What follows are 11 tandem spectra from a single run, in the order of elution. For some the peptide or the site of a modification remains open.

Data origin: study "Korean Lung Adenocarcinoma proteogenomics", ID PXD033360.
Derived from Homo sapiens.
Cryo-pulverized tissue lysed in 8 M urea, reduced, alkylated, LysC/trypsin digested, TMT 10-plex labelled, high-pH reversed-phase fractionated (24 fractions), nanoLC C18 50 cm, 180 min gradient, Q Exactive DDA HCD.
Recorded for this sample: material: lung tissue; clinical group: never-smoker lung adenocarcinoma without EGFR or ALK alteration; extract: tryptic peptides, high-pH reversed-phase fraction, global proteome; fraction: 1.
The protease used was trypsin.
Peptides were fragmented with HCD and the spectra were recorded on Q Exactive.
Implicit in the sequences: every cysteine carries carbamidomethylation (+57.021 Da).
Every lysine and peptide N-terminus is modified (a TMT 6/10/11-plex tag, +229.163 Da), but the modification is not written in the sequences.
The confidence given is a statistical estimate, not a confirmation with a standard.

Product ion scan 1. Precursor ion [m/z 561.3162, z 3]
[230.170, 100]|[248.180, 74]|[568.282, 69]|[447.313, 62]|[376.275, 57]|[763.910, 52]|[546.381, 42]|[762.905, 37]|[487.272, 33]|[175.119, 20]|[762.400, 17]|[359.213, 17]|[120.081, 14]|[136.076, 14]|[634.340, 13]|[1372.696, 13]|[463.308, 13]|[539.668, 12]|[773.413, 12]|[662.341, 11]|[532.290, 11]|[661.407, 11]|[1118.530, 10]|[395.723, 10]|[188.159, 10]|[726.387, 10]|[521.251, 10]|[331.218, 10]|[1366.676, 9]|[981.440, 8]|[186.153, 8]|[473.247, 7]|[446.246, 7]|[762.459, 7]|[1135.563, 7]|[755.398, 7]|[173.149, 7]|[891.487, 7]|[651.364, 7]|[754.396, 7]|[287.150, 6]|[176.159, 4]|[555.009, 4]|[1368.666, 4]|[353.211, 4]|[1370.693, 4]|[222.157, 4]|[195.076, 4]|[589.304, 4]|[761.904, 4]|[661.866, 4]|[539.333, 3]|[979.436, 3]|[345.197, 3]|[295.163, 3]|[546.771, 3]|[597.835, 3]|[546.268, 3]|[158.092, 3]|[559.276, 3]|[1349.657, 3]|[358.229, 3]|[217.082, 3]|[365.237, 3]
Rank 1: EQFRETDVAK picked at isotope +1 [secure, 99%]
Taxon: Homo sapiens
Fragment ions:
120.081: imm(F)
217.082: int TD
230.170: intact tag
331.218: a1
359.213: b1
376.275: y1
395.723: b4^2
447.313: y2
487.272: b2
546.381: y3
559.276: b7-H2O^2
568.282: b7^2
597.835: y8^2
634.340: b3
661.407: y4
661.866: y9^2
762.459: y5
773.413: b4-NH3
1118.530: b7-NH3
1135.563: b7

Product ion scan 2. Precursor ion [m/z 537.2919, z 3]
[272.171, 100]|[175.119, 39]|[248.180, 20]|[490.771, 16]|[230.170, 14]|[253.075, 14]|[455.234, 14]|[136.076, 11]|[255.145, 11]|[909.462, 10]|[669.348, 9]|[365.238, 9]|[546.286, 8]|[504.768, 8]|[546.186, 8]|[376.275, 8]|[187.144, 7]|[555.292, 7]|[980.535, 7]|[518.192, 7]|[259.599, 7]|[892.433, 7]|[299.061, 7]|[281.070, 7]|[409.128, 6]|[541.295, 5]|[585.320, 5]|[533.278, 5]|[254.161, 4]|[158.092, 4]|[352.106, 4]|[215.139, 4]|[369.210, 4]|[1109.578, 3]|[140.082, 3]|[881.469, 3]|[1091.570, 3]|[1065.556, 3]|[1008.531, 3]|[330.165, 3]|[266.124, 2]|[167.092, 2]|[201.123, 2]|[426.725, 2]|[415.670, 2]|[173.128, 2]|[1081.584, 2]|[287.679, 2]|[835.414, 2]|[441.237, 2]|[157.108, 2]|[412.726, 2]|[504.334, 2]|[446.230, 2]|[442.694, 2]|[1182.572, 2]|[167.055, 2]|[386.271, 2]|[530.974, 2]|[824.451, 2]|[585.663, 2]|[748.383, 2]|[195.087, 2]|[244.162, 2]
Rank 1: RESYSGVTLDPR picked at isotope +1 [secure, 99%]
Taxon: Homo sapiens
Fragment ions:
136.076: imm(Y)
157.108: y1-H2O
158.092: y1-NH3
173.128: int VT-CO
175.119: y1
187.144: int TL-CO
201.123: int VT
215.139: int TL
230.170: intact tag
254.161: y2-H2O
255.145: y2-NH3
272.171: y2
330.165: int TLD
386.271: b1
426.725: b5^2
446.230: b6-H2O^2
455.234: b6^2
504.768: b7^2
546.286: b8-H2O^2
555.292: b8^2
585.320: b3-NH3
669.348: b10^2
748.383: b4-NH3
835.414: b5-NH3
881.469: a6
892.433: b6-NH3
909.462: b6
980.535: a7
1008.531: b7
1081.584: a8
1091.570: b8-H2O
1109.578: b8

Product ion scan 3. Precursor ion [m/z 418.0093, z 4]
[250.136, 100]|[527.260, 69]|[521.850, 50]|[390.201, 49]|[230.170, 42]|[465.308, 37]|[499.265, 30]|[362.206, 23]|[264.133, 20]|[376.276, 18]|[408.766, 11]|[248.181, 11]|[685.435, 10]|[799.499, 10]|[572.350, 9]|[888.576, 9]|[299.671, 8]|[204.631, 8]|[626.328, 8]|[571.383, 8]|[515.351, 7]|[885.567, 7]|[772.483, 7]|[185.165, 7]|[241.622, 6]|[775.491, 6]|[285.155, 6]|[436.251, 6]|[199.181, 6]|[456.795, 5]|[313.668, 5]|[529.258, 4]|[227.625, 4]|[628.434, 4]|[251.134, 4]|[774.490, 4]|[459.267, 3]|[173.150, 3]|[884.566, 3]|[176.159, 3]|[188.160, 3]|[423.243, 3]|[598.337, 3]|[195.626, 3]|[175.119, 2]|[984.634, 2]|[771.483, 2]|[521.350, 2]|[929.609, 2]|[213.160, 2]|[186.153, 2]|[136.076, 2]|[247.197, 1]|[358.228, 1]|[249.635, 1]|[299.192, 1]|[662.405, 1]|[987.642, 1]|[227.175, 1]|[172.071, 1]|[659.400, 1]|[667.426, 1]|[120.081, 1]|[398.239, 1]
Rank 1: CHVILGNLRK picked at isotope +1 [secure, 99%]
Taxon: Homo sapiens
Fragment ions:
172.071: int GN
185.165: int VI-CO
199.181: int IL-CO
213.160: int VI
227.175: int IL
230.170: intact tag
264.133: b2^2
285.155: int LGN
313.668: b3^2
362.206: a1
376.276: y1
390.201: b1
398.239: int ILGN
408.766: y5^2
456.795: y6-NH3^2
465.308: y6^2
499.265: a2
515.351: y2-NH3
521.850: y7^2
527.260: b2
571.383: y8^2
598.337: a3
626.328: b3
628.434: y3-NH3
799.499: y5-NH3
929.609: y6

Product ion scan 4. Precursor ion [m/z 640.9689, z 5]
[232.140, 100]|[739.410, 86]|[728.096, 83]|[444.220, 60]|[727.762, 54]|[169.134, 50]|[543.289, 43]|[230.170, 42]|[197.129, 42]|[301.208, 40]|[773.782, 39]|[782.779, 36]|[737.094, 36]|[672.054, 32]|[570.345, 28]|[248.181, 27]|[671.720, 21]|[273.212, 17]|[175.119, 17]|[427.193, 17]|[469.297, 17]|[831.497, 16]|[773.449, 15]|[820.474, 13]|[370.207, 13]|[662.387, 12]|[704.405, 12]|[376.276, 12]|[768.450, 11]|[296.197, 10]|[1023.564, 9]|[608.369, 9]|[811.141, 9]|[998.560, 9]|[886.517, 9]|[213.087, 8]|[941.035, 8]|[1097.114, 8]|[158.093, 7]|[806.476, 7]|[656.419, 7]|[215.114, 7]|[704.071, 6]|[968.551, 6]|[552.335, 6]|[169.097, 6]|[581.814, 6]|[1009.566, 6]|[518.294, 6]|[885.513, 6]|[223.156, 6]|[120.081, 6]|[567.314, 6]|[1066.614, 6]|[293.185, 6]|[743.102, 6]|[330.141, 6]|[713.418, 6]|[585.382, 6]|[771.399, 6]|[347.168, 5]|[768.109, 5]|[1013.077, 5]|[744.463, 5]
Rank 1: APATPASATLGRPPRIPEPVHLPVVPDGR picked at isotope +3 [secure, 99%]
Taxon: Homo sapiens
Fragment ions:
158.093: y1-NH3
169.097: int PA
169.134: int PV-CO
175.119: y1
197.129: int PV
213.087: int PD
215.114: y2-NH3
230.170: intact tag
232.140: y2
273.212: a1
296.197: int PVV
301.208: b1
330.141: y3-NH3
347.168: y3
370.207: y7^2
427.193: y4-NH3
444.220: y4
469.297: b3
543.289: y5
552.335: b4-H2O
570.345: b4
662.387: b12^2
671.720: b18^3
672.054: b18^3 M+1
704.071: b19^3
704.405: b19^3 M+1
737.094: b20^3
739.410: y7
768.109: y21^3
768.450: y21^3 M+1
782.779: b21^3
820.474: b22^3
885.513: b16-NH3^2
998.560: b18-NH3^2
1066.614: precursor^3

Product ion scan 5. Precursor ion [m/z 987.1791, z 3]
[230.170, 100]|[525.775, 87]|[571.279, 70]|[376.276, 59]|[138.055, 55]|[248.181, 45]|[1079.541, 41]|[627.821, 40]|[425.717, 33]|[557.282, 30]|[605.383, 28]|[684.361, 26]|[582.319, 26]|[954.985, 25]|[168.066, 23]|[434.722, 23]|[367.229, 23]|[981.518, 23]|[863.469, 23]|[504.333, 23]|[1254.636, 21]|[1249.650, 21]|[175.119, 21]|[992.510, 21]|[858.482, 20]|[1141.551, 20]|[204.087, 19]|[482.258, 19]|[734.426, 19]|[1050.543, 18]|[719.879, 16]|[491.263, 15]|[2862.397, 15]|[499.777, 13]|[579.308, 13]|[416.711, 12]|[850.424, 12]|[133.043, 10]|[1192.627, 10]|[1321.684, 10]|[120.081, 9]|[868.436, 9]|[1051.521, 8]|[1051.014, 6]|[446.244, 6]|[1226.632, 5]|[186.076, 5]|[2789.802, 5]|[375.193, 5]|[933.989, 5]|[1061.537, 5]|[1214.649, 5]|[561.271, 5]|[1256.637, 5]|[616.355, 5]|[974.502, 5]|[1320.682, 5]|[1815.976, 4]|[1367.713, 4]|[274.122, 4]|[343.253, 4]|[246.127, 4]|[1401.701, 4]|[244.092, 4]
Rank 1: HPDSTTLCLIAAEAGLSEEETQK picked at isotope +1 [secure, 99%]
Taxon: Homo sapiens
Fragment ions:
133.043: imm(C(cam))
230.170: intact tag
246.127: int LC-CO
274.122: int LC
367.229: b1
375.193: b5-H2O^2
376.276: y1
425.717: b6-H2O^2
434.722: b6^2
482.258: b7-H2O^2
491.263: b7^2
504.333: y2
571.279: b8^2
579.308: b3
605.383: y3
627.821: b9^2
684.361: b10^2
719.879: b11^2
734.426: y4
850.424: b6-H2O
863.469: y5
868.436: b6
974.502: y6-H2O
981.518: b7
992.510: y6
1061.537: y7-H2O
1079.541: y7
1141.551: b8
1192.627: y8
1226.632: a9
1249.650: y9
1254.636: b9
1320.682: y10
1321.684: y10 M+1
1367.713: b10

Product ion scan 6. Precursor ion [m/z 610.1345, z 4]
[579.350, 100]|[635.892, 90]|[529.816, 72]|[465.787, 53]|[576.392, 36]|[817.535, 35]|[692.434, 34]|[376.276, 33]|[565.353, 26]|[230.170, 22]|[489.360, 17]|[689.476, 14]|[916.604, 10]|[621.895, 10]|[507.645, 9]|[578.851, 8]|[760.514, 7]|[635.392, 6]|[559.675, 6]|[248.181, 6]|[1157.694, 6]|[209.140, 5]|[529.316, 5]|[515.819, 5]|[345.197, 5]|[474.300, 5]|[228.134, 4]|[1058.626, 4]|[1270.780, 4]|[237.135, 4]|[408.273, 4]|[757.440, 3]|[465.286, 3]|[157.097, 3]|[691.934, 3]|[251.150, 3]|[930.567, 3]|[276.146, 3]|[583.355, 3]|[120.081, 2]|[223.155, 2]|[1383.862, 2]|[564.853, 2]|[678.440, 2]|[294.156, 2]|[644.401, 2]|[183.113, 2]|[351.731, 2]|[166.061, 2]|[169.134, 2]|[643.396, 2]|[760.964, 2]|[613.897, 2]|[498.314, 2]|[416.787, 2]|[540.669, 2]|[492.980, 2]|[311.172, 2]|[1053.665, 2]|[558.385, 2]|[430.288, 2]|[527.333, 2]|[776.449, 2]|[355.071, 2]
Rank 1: DKLDQVIIHVGALSLK picked at isotope +1 [secure, 99%]
Taxon: Homo sapiens
Fragment ions:
157.097: int VG
209.140: int HV-CO
223.155: int IH-CO
228.134: int QV
230.170: intact tag
237.135: int HV
251.150: int IH
294.156: int HVG
345.197: b1
351.731: b2^2
376.276: y1
408.273: b3^2
465.787: b4^2
489.360: y2
507.645: b9^3
527.333: y8^2
529.816: b5^2
540.669: b10^3
558.385: y3-H2O
559.675: b11^3
576.392: y3
579.350: b6^2
583.355: b12^3
635.892: b7^2
689.476: y4
692.434: b8^2
760.514: y5
760.964: b9^2
817.535: y6
916.604: y7
930.567: b4
1053.665: y8
1058.626: b5
1157.694: b6
1270.780: b7
1383.862: b8

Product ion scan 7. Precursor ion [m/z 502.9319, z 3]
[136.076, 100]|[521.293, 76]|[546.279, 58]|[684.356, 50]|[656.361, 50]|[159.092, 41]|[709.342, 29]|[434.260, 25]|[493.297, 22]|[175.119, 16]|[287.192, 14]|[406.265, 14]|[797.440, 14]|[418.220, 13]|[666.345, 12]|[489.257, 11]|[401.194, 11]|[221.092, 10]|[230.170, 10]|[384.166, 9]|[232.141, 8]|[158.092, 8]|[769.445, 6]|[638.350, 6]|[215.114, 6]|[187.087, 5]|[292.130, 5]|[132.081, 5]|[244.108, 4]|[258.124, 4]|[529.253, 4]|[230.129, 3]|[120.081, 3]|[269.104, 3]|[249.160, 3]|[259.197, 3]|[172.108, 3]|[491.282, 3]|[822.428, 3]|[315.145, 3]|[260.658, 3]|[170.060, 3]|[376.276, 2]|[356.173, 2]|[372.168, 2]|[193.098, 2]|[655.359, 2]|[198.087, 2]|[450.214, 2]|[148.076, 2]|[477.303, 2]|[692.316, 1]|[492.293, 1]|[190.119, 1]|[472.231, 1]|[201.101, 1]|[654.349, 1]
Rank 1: GFSYLYGAWGR picked at isotope +1 [secure, 99%]
Taxon: Homo sapiens
Fragment ions:
120.081: imm(F)
136.076: imm(Y)
158.092: y1-NH3
159.092: imm(W)
175.119: y1
193.098: int YG-CO
201.101: y3-NH3^2
215.114: y2-NH3
221.092: int YG
230.129: int AW-CO
230.170: intact tag
232.141: y2
244.108: int WG
258.124: int AW
259.197: a1
287.192: b1
292.130: int YGA
315.145: int GAW
372.168: int GAWG
401.194: y3-NH3
406.265: a2
418.220: y3
434.260: b2
472.231: y4-NH3
489.257: y4
493.297: a3
521.293: b3
529.253: y5-NH3
546.279: y5
656.361: a4
666.345: b4-H2O
684.356: b4
692.316: y6-NH3
709.342: y6
769.445: a5
797.440: b5
822.428: y7

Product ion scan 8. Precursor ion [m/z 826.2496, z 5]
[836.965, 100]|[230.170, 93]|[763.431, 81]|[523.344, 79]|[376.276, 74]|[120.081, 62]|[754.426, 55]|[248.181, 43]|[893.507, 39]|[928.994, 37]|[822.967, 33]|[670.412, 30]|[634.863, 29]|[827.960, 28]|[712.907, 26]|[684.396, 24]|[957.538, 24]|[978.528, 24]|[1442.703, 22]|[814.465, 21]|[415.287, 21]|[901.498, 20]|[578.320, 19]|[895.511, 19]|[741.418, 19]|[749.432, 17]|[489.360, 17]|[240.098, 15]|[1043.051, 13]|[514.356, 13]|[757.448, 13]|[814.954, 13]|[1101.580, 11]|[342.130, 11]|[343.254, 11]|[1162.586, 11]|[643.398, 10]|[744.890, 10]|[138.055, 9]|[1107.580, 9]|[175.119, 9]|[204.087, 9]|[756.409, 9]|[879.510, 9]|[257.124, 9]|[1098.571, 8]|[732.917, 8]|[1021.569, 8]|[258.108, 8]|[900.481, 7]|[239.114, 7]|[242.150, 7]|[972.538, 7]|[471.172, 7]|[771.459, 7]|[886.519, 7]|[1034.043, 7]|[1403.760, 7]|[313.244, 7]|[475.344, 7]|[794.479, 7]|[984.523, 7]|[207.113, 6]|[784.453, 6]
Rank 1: LSGSARPQELVGTFIQQEVGKPEDEASGSFFK picked at isotope +1 [secure, 99%]
Taxon: Homo sapiens
Fragment ions:
120.081: imm(F)
230.170: intact tag
240.098: int QE-H2O
242.150: int IQ
257.124: int QQ
258.108: int QE
342.130: int PED
343.254: b1
376.276: y1
415.287: int GK
471.172: int PEDE
514.356: int VGK
523.344: y2
578.320: b9^2
634.863: b10^2
643.398: int EVGK
670.412: y3
684.396: b11^2
712.907: b12^2
754.426: b13-H2O^2
757.448: y4
763.431: b13^2
784.453: b6-NH3
814.465: y5
827.960: b14-H2O^2
836.965: b14^2
893.507: b15^2
895.511: b21^3
900.481: y12^2
901.498: y6
928.994: y13^2
957.538: b16^2
972.538: y7
978.528: y14^2
1021.569: b17^2
1034.043: y15-H2O^2
1043.051: y15^2
1098.571: y16-NH3^2
1101.580: y8
1162.586: y17-NH3^2
1442.703: y11

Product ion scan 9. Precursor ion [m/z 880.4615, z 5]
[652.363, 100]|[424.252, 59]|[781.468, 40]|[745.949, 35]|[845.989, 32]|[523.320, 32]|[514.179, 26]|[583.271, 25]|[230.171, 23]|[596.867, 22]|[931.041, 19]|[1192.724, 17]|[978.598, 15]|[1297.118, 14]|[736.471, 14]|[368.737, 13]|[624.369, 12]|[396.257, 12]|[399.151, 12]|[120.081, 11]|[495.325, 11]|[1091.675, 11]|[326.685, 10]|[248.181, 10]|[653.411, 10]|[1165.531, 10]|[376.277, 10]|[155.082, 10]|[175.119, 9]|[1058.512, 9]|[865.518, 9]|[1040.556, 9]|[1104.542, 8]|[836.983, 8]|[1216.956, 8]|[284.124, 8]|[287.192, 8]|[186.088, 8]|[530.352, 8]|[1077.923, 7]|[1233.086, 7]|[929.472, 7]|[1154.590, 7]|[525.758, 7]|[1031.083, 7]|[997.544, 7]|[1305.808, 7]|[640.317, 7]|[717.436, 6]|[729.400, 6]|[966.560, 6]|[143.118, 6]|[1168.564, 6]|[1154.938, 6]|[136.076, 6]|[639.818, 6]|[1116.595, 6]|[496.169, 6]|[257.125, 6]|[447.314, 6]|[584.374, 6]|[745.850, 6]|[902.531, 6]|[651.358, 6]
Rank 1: GHVEPGEDDLETALRETQEEAGIEAGQLTIIEGFKR picked at isotope +2 [secure, 99%]
Taxon: Homo sapiens
Fragment ions:
120.081: imm(F)
155.082: int PG
175.119: y1
186.088: int GQ
230.171: intact tag
257.125: int AGQ
284.124: int EPG
287.192: b1
326.685: b4^2
368.737: y4^2
396.257: a2
399.151: int PGED
424.252: b2
495.325: a3
514.179: int PGEDD
523.320: b3
525.758: b8^2
583.271: b9^2
596.867: y8^2
624.369: a4
639.818: b10^2
640.317: b10^2 M+1
652.363: b4
653.411: y9^2
717.436: y10^2
736.471: y4
745.850: b12-H2O^2
745.949: y11^2
781.468: y12^2
836.983: y13-H2O^2
845.989: y13^2
865.518: y5
902.531: y14^2
931.041: y15^2
966.560: y16^2
978.598: y6
1031.083: y17^2
1077.923: y27^3
1091.675: y7
1165.531: b9
1168.564: b19^2
1192.724: y8
1233.086: b20^2
1297.118: b22^2
1305.808: y9

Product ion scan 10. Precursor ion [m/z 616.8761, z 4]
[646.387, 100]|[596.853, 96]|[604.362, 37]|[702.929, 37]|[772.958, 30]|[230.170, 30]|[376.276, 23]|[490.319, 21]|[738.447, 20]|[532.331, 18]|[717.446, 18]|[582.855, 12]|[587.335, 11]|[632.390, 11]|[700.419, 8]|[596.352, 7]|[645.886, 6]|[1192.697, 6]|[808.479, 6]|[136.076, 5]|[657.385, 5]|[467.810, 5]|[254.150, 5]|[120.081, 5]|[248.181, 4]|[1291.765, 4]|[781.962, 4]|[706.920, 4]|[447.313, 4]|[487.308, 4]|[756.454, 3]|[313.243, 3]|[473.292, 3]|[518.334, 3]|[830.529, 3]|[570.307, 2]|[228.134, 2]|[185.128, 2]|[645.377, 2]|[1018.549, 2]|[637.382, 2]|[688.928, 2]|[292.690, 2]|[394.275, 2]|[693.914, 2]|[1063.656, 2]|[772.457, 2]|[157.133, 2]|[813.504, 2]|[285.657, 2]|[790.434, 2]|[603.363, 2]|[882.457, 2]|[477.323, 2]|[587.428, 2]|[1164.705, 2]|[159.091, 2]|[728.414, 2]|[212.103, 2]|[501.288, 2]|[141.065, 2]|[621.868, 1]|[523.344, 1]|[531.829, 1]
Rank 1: KLSFEEVIASAILNNK picked at isotope +1 [secure, 99%]
Taxon: Homo sapiens
Fragment ions:
120.081: imm(F)
157.133: int IA-CO
185.128: int IA
228.134: int LN
230.170: intact tag
376.276: y1
394.275: b3^2
467.810: b4^2
473.292: y2-NH3
490.319: y2
532.331: b5^2
587.335: y3-NH3
587.428: b1
596.853: b6^2
604.362: y3
637.382: b7-H2O^2
646.387: b7^2
700.419: y4-NH3
702.929: b8^2
717.446: y4
738.447: b9^2
772.958: b10-H2O^2
781.962: b10^2
808.479: b11-H2O^2
813.504: y5-NH3
830.529: y5
1063.656: b5
1164.705: a6
1192.697: b6
1291.765: b7

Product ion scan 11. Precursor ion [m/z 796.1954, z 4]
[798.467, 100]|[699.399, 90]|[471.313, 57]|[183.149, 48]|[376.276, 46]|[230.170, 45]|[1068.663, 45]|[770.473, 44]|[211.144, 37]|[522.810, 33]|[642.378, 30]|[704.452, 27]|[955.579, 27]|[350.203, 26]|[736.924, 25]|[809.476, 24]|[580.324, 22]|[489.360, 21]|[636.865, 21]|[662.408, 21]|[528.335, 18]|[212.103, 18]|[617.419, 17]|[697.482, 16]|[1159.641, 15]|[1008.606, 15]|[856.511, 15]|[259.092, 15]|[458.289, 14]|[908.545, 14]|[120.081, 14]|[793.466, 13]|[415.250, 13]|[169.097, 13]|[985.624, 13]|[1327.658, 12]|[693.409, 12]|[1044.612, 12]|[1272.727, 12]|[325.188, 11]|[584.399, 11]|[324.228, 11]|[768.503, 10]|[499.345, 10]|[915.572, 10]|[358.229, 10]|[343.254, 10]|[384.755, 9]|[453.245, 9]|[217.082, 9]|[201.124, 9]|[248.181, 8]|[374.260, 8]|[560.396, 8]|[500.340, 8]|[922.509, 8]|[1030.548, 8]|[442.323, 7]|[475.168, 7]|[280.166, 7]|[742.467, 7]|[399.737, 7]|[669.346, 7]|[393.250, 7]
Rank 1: IVGYFVSGCDPSIM(ox)GIGPVPAISGALK picked at isotope +2 [uncertain, 60%] or IVGYFVSGCDP(ox)SIMGIGPVPAISGALK picked at isotope +2 [outside chance, 15%] or IVGYFVSGCDPSIMGIGP(ox)VPAISGALK picked at isotope +2 [outside chance, 15%]
These differ only in where the modification sits.
Taxon: Homo sapiens
Fragment ions (top candidate):
120.081: imm(F)
230.170: intact tag
343.254: b1
376.276: y1
442.323: b2
489.360: y2
499.345: b3
560.396: y3
617.419: y4
662.408: b4
704.452: y5
809.476: b5
908.545: b6
985.624: y8
1327.658: b10